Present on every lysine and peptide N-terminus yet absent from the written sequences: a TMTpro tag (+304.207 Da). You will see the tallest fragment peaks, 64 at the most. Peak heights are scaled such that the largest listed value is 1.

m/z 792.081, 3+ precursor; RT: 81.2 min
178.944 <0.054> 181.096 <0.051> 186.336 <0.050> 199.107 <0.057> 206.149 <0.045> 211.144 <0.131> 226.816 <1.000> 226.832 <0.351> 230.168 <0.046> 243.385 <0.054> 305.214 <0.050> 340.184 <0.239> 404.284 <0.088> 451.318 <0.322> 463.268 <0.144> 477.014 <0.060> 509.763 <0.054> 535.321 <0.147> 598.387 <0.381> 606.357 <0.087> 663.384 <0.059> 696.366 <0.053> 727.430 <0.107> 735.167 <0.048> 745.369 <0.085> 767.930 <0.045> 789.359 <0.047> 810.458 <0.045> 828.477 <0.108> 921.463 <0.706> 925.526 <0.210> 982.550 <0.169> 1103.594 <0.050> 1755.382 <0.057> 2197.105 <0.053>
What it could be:
1) VMAGEEPLEMGPTEFK via the M+1 peak 0.90
Matched intensity: 59%
Measured neutral mass: 2373.221 Da (M+1 peak)
Order taken from the database: P7-M10
Fragment ions: 181.10 int. PT-H2O | 199.11 int. PT | 211.14 int. PL | 305.21 tag ion | 340.18 int. EPL | 404.28 b1+ | 451.32 y1+ | 463.27 y5++ | 535.32 b2+ | 598.39 y2+ | 606.36 b3+ | 663.38 b4+ | 727.43 y3+ | 810.46 y4-H2O+ | 828.48 y4+ | 921.46 b6+ | 925.53 y5+ | 982.55 y6+

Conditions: Digestion enzyme: trypsin. Note that the instrument was Orbitrap Fusion Lumos.